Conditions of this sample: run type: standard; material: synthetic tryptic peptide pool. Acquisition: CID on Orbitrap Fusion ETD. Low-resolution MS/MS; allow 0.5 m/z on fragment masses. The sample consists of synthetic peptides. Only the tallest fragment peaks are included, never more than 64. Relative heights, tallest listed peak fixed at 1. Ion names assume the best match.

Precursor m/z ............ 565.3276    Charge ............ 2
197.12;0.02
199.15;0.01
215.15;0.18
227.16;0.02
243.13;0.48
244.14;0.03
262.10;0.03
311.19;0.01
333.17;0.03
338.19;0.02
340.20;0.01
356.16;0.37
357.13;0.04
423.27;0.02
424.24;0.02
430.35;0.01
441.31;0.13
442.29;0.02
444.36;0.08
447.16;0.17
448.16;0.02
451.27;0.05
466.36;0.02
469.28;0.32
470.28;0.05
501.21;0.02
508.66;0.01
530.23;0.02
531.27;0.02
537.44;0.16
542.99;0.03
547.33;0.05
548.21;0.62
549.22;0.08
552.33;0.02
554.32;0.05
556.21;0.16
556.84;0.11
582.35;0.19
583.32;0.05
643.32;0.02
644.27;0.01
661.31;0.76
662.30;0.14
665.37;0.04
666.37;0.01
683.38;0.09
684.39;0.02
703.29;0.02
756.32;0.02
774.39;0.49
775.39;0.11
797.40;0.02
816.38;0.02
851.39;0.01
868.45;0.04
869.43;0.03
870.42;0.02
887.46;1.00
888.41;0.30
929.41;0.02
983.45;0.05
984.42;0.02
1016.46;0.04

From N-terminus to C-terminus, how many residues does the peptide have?
A total of 10 residues.

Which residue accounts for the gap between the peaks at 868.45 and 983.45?
The residue mass of aspartate (D) is 115.03, which matches the gap of 115.00.

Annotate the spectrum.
{"887.46": "y8", "661.31": "y6", "548.21": "y5", "774.39": "y7", "243.13": "b2", "356.16": "b3", "469.28": "b4", "888.41": "y8 isotope", "582.35": "b5", "215.15": "a2", "447.16": "y4", "556.21": "precursor-H2O++", "662.30": "y6 isotope", "441.31": "a4", "775.39": "y7 isotope", "683.38": "b6", "549.22": "y5 isotope", "444.36": "y8++", "554.32": "a5", "983.45": "b9", "470.28": "b4 isotope", "451.27": "b4-H2O", "583.32": "b5 isotope", "665.37": "b6-H2O", "357.13": "b3 isotope", "1016.46": "y9", "868.45": "b8", "262.10": "y2", "333.17": "y3", "338.19": "b3-H2O", "643.32": "y6-H2O", "684.39": "b6 isotope", "984.42": "b9 isotope", "797.40": "b7", "448.16": "y4 isotope", "666.37": "b6-H2O isotope"}

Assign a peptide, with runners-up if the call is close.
{"LELLLTNADK": "99%"}

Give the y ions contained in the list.
y2, y3, y4, y5, y6, y7, y8 and y9.

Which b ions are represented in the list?
b2, b3, b4, b5, b6, b7, b8 and b9.

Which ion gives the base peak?
m/z 887.46 is due to y8, that is, the last 8 residues (LLLTNADK), charge 1+.